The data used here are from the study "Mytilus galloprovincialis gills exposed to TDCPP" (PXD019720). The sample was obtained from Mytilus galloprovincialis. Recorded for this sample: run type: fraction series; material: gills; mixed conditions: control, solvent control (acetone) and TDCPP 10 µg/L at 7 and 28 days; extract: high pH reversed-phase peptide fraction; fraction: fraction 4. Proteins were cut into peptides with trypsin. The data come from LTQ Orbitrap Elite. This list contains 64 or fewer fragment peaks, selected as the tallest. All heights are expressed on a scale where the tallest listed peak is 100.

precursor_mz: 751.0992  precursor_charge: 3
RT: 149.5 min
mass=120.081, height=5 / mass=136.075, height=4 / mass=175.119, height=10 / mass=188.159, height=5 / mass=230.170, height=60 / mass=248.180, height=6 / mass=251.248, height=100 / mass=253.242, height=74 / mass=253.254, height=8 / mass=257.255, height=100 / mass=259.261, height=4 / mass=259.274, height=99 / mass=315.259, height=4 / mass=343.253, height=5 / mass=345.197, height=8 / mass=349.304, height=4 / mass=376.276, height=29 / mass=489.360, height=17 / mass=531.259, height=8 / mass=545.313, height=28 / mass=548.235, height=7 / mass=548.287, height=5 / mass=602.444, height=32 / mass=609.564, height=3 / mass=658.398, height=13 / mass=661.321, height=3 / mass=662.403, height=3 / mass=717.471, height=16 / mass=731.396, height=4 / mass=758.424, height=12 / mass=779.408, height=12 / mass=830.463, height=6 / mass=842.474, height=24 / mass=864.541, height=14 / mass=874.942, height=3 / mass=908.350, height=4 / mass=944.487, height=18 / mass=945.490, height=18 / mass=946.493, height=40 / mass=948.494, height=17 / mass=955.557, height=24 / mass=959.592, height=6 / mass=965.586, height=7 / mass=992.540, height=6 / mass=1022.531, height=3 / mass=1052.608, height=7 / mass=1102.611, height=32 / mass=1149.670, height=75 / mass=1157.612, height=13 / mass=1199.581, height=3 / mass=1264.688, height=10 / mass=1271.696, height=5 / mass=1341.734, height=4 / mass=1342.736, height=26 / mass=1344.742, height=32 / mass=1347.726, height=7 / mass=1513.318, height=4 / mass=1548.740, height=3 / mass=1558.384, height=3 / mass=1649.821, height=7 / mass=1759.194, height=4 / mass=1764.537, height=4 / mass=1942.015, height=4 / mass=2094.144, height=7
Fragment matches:
m/z 376.276: y1 +K(tmt)
m/z 489.360: y2 +L
m/z 602.444: y3 +L
m/z 717.471: y4 +D
m/z 864.541: y5 +F
m/z 965.586: y6 +T
m/z 1052.608: y7 +S
m/z 1149.670: y8 +P
m/z 1264.688: y9 +D
m/z 345.197: b1 +(tmt)-D
m/z 531.259: b3 +GE
m/z 1102.611: b6 +K(tmt)VD
m/z 1649.821: b11
m/z 548.235: internal-PSTFD
m/z 661.321: internal-PSTFDL
m/z 120.081: Imm-F
m/z 230.170: whole tag
Possible peptides:
1. (tmt)-DGEK(tmt)VDPSTFDLLK(tmt), 99%
Cleavages seen: 11 of 13; Protein match: Ribosomal protein S6 kinase (MGAL_10B027742, A0A8B6C8G8); Protein positions: 50-63; Stretches of unproven order: G2-E3, K4-V5